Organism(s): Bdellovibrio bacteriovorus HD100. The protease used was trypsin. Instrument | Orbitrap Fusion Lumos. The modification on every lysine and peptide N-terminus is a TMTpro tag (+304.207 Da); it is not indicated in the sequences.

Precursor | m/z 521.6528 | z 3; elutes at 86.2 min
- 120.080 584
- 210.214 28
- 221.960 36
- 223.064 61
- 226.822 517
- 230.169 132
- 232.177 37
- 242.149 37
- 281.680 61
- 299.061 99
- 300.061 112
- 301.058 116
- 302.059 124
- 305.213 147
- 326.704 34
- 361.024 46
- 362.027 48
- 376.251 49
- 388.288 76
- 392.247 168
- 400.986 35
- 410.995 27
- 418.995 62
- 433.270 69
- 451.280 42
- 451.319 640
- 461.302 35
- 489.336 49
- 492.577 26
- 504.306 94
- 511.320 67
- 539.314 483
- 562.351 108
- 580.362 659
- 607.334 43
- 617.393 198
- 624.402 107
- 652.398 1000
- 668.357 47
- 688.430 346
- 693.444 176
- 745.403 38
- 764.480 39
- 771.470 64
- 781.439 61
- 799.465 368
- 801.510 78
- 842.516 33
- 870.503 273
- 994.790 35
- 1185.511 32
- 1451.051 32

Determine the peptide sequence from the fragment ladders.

With m/z 521.6528 and charge 3+, the precursor has a neutral mass of 1561.937 Da.

y series, read from the C-terminus, beginning at water plus a proton (19.018):
y1 451.319: +432.301 = K(+304.21)
y2 580.362: +129.043 = E
y3 693.444: +113.082 = L/I
y4 764.480: +71.036 = A
Interval from the last y ion to the full peptide (MH+): 798.46 = a gap, not read here

b series, reading in from the N-terminus, initial value a proton (1.007):
b1 392.247: +391.240 = S with the terminal +304.21
b2 539.314: +147.067 = F
b3 652.398: +113.084 = L/I
b4 799.465: +147.067 = F
b5 870.503: +71.038 = A
Taking water and the last b ion from MH+ leaves 674.43 = a gap, not read here

Record: peptide SFLFAIEK, matched; mass 1561.937 Da, calculated. Note that the steps do not separate L from I.

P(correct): 99%
Fragment assignments: immonium F = 120.080, y2-H2O++ = 281.680, intact tag = 305.213, b1+ = 392.247, y1+ = 451.319, y6-NH3++ = 504.306, a2+ = 511.320, b2+ = 539.314, y2-H2O+ = 562.351, y2+ = 580.362, a3+ = 624.402, b3+ = 652.398, y3+ = 693.444, y4+ = 764.480, a4+ = 771.470, b4+ = 799.465, b5+ = 870.503